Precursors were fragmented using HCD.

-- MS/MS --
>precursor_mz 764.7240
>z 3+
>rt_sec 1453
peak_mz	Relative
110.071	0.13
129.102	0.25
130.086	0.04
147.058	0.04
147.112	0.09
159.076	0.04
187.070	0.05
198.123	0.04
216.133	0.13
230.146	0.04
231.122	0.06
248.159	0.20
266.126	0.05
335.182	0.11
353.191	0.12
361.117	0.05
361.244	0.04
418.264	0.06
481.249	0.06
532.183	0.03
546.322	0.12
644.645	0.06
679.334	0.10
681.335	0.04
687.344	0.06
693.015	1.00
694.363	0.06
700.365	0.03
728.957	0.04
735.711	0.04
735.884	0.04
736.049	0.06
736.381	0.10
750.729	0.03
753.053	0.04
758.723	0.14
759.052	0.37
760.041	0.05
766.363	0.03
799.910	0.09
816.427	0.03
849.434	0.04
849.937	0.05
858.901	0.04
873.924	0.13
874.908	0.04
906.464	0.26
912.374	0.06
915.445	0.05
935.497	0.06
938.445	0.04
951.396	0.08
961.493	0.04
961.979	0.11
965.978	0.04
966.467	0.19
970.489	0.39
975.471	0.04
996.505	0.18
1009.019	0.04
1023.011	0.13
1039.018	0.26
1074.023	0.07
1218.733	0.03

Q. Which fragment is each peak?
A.
imm(H): 110.071
y1-H2O: 129.102
y1-NH3: 130.086
y1: 147.112
EG-CO internal: 159.076
EG internal: 187.070
b2-H2O: 198.123
b2: 216.133
y2-H2O: 230.146
y2: 248.159
HQ internal: 266.126
b3-H2O: 335.182
b3: 353.191
y3: 361.244
y4: 418.264
b4: 481.249
y5: 546.322
y12²⁺: 679.334
y18³⁺: 693.015
b6: 694.363
y19³⁺: 735.711
y13²⁺: 735.884
y19³⁺ 13C: 736.049
y19³⁺ 13C2: 736.381
precursor-H2O³⁺: 758.723
precursor-NH3³⁺: 759.052
y14²⁺: 799.910
y15²⁺: 849.434
y15²⁺ 13C: 849.937
b15²⁺: 873.924
y16²⁺: 906.464
b8: 935.497
y17-H2O²⁺: 961.493
y17-NH3²⁺: 961.979
b17²⁺: 966.467
y17²⁺: 970.489
y9: 975.471
b18²⁺: 1023.011
y18²⁺: 1039.018

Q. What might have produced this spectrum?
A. SKHQNVQLPREGQEDQGLTK (confidence 99%)